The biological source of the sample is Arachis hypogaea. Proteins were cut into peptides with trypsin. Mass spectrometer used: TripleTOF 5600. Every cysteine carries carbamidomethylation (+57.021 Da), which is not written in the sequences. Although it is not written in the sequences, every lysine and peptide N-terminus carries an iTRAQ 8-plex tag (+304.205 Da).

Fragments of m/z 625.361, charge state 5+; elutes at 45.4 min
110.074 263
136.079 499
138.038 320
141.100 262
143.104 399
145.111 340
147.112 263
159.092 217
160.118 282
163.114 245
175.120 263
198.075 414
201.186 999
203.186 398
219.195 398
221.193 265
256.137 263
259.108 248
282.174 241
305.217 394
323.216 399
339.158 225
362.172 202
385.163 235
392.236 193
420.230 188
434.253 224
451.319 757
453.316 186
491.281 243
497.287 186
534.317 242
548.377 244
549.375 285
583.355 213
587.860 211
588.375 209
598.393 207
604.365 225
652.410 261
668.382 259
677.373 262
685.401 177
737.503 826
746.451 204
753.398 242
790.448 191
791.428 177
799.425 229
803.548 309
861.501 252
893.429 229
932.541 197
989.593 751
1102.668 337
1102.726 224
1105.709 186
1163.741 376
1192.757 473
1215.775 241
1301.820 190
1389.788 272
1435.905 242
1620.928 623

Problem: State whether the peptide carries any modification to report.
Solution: No reportable modification.

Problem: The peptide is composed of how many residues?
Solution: It contains 21 residues.

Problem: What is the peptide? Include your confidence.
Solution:
1. KPASLSLEGELSSIIGEVRPK [confident]

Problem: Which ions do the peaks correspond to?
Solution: y(1) 451.319, y(2) 548.377, b(6)-NH3^2 588.375, b(1) 737.503, b(9)^2 746.451, y(4) 803.548, y(6) 989.593, y(7) 1102.668, b(5) 1105.709, b(6) 1192.757, y(8) 1215.775, b(10) 1620.928

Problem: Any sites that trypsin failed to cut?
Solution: Zero.

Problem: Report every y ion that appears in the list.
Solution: y1, y2, y4, y6, y7 and y8.

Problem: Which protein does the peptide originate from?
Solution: FYVE-type domain-containing protein (Ahy_A03g011738, A0A445DRQ4), residues 274 to 294.